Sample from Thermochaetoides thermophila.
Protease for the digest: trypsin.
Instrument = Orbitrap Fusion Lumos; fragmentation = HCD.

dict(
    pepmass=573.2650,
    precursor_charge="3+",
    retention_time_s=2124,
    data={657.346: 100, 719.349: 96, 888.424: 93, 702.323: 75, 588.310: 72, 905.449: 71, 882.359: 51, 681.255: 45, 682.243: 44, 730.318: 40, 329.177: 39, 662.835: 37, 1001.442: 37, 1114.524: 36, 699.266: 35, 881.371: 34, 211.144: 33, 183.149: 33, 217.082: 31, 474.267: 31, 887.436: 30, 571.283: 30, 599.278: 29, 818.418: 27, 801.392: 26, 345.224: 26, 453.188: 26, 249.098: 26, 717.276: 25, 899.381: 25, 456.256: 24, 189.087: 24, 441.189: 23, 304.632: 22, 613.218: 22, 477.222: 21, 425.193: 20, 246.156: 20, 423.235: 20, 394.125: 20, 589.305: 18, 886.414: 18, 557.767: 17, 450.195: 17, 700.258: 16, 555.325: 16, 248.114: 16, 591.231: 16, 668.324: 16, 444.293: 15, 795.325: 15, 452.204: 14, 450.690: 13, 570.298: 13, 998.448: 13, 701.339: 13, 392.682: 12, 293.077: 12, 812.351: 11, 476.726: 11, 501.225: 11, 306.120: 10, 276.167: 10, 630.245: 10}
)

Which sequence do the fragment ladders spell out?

The 3+ precursor ion, m/z 573.2650, has neutral mass 1716.773 Da.

y series, C-terminal end first, starting from the mass of water plus a proton (19.018):
y2 246.156: +227.138 = perhaps A + R, or L/I + N, or Q + V (order unknown)
y3 345.224: +99.068 = V
y4 474.267: +129.043 = E
y5 588.310: +114.043 = N
y6 719.349: +131.039 = M
y7 818.418: +99.069 = V
y8 905.449: +87.031 = S
The last y ion falls 812.33 short of MH+, which corresponds to a gap, not read here

b ladder from the N-terminus, baseline proton = 1.007:
b2 249.098: +248.091 = perhaps M(+15.99) + T (order unknown)
b3 306.120: +57.022 = G
b4 453.188: +147.068 = F
b5 613.218: +160.030 = C(+57.02)

From b 613.218, y 905.449 and the neutral mass: 200.12 = perhaps L/I + S, or T + V (order unknown)

Together the steps give (248.091 Da)GFC(cam)(200.12 Da)SVMNEV(227.138 Da), with each open stretch written as its mass.

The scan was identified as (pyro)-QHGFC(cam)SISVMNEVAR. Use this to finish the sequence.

The gap of 248.091 is (pyro)-QH, calculated 248.091.
The gap of 200.12 is SI, calculated 200.116.
The gap of 227.138 is AR, calculated 227.138.
Peptide mass: 1716.771 Da (calculated).

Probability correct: 99%
Identified fragments: 246.156 is y2, 249.098 is b2, 306.120 is b3, 345.224 is y3, 425.193 is a4, 450.690 is b8++, 453.188 is b4, 456.256 is y4-H2O, 474.267 is y4, 570.298 is y5-H2O, 571.283 is y5-NH3, 588.310 is y5, 613.218 is b5, 682.243 is b6-H2O, 701.339 is y6-H2O, 702.323 is y6-NH3, 719.349 is y6, 795.325 is b7-H2O, 801.392 is y7-NH3, 818.418 is y7, 882.359 is b8-H2O, 887.436 is y8-H2O, 888.424 is y8-NH3, 905.449 is y8